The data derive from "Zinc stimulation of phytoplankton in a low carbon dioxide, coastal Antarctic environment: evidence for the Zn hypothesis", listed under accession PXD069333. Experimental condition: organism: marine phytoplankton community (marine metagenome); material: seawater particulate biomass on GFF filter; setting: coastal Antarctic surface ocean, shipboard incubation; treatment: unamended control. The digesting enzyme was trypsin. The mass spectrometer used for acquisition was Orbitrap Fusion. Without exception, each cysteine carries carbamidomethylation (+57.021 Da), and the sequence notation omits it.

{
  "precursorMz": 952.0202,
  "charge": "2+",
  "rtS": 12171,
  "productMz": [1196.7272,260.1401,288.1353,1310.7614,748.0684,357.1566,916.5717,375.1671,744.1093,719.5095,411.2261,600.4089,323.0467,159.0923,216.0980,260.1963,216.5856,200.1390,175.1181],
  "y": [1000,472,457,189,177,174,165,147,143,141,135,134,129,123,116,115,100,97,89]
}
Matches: {"TWSFANPAIESVQVLLK": "strong"}
Intensity explained: 72%
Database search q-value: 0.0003
Measured neutral mass: 1902.026 Da
Ion assignments: 159.0923 (imm. W), 260.1401 (a2), 260.1963 (y2), 288.1353 (b2), 357.1566 (b3-18), 375.1671 (b3), 411.2261 (internal PAIE), 600.4089 (y5), 1196.7272 (y11), 1310.7614 (y12)